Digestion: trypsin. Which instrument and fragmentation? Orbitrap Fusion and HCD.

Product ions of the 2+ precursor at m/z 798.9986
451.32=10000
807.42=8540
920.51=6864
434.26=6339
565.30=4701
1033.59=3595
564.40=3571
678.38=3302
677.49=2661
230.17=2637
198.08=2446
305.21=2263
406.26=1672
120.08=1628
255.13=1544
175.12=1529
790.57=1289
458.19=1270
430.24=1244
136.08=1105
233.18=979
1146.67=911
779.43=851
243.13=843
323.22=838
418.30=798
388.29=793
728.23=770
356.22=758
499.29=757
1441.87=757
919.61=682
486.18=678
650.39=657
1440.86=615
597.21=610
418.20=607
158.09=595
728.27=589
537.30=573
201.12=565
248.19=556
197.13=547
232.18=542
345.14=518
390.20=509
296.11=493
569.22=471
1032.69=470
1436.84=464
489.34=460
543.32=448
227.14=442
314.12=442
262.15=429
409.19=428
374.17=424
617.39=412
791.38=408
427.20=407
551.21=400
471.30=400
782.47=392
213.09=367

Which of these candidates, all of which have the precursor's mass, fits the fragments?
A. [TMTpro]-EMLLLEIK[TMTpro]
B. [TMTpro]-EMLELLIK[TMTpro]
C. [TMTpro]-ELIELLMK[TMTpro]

Pick B, [TMTpro]-EMLELLIK[TMTpro]. Number of matched b and y ions: 9 for A, 13 for B and 3 for C.

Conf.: very strong
Peak identities:
| m/z | ion |
|---|---|
| 243.13 | internal-LE |
| 305.21 | cleaved tag |
| 356.22 | internal-LEL |
| 374.17 | internal-MLE |
| 406.26 | a1 |
| 434.26 | b1 |
| 451.32 | y1 |
| 537.30 | a2 |
| 564.40 | y2 |
| 565.30 | b2 |
| 650.39 | a3 |
| 677.49 | y3 |
| 678.38 | b3 |
| 779.43 | a4 |
| 790.57 | y4 |
| 807.42 | b4 |
| 919.61 | y5 |
| 920.51 | b5 |
| 1032.69 | y6 |
| 1033.59 | b6 |
| 1146.67 | b7 |